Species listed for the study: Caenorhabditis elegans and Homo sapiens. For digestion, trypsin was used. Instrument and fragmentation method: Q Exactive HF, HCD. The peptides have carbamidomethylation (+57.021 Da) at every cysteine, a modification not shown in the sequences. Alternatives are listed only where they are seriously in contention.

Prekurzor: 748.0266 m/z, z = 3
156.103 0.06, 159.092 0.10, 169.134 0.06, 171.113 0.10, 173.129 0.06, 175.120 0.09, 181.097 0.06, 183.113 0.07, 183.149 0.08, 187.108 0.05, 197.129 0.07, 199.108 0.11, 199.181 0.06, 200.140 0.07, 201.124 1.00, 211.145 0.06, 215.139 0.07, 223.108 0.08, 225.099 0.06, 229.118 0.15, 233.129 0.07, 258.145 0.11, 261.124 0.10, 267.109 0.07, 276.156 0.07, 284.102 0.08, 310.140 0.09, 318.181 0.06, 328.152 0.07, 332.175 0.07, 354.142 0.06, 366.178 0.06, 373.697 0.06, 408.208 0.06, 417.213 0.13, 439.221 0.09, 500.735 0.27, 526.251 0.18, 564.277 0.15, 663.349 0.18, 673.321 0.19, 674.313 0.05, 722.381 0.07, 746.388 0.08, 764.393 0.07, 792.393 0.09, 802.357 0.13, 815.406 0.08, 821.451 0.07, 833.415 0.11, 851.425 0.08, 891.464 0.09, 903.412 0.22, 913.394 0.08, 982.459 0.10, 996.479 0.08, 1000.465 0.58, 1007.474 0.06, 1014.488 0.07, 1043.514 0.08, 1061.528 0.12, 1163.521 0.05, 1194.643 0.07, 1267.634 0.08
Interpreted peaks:
276.156 → y2
439.221 → y3
526.251 → y4
673.321 → y5
802.357 → y6
903.412 → y7
1000.465 → y8
500.735 → y8++
1163.521 → y9
1007.474 → y17++
229.118 → b2
663.349 → b6
332.175 → b6++
792.393 → b7
891.464 → b8
258.145 → y2-H2O
328.152 → y5-H2O++
982.459 → y8-H2O
1061.528 → b10-H2O
201.124 → a2
764.393 → a7
171.113 → internal-PT-CO
181.097 → internal-PT-H2O
183.149 → internal-IP-CO
199.108 → internal-PT
211.145 → internal-IP
225.099 → internal-SH
233.129 → internal-YP-CO
261.124 → internal-YP
267.109 → internal-HE
354.142 → internal-SHE
366.178 → internal-HEV
564.277 → internal-PLSHE
Best hit: DIPLSHEVTSYPTEFSYEK
Assignment confidence: very high
Close rivals: none in contention
PTMs: none | Chemical formula: C102H148N22O35 | Precursor error: +4.6 ppm | Intensity explained: 68% | Backbone bonds with an ion: 12 of 18 | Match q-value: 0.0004 | Organism: Caenorhabditis elegans | Precursor neutral mass: 2241.058 Da | Cleavage: one end was not made by the enzyme